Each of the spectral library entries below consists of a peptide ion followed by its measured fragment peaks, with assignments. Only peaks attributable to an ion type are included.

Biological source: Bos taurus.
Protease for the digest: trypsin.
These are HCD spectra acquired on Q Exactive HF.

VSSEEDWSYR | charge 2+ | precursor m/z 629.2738
'158.092': 370 y1-NH3
'159.113': 558 a2
'169.097': 263 b2-H2O
'175.119': 999 y1
'187.108': 501 b2
'425.212': 345 y3
'611.298': 807 y4
'726.318': 244 y5
'855.355': 457 y6
'984.400': 334 y7
'1071.434': 578 y8
'1158.459': 463 y9
Probability correct: 99%

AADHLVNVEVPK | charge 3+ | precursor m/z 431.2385
'143.081': 97 b2
'147.113': 310 y1
'226.155': 188 y2-H2O
'244.166': 999 y2
'324.130': 74 internal ADH
'343.159': 66 internal NVE
'343.233': 188 y3
'366.177': 73 internal DHL
'395.167': 97 b4
'454.263': 113 y4-H2O
'472.276': 103 y4
'508.255': 225 b5
'571.343': 95 y5
'607.319': 165 b6
'721.362': 149 b7
Probability correct: 99%

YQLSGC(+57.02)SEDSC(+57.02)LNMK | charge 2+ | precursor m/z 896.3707
'147.113': 155 y1
'201.123': 132 internal LS
'275.102': 150 b2-NH3
'292.130': 999 b2
'392.196': 127 y3
'405.213': 249 b3
'752.335': 183 y6
'867.372': 106 y7
'1083.441': 130 y9
'1300.491': 241 y11
'1387.519': 313 y12
'1500.603': 256 y13
Probability correct: 99%